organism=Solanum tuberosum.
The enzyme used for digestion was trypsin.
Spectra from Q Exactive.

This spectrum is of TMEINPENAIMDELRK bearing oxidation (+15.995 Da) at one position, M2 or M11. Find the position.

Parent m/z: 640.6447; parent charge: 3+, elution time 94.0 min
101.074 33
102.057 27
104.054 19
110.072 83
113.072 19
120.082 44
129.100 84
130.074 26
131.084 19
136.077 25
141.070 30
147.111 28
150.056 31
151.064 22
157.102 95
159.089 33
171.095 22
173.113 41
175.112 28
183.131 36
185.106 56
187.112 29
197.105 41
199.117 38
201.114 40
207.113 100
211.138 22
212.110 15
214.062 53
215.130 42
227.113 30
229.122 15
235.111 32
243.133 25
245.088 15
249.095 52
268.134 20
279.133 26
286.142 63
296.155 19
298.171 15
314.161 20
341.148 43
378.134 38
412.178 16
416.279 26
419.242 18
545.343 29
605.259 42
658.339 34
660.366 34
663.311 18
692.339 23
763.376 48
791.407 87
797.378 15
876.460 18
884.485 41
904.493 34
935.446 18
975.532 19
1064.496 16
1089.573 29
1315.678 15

The fragment evidence, b2 at 249.095, b5 at 605.259 and y6 at 791.407, agrees with M2 but not with M11. The residue carrying it is M2: TM[Oxidation]EINPENAIMDELRK.

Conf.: 99%
Fragment matches: 104.05 is immonium M; 147.11 is y1; 249.10 is b2; 341.15 is int. NPE; 378.13 is b3; 545.34 is y4; 605.26 is b5; 658.34 is y11^2; 660.37 is y5; 763.38 is y13-NH3^2; 791.41 is y6; 904.49 is y7; 975.53 is y8; 1089.57 is y9; 1315.68 is y11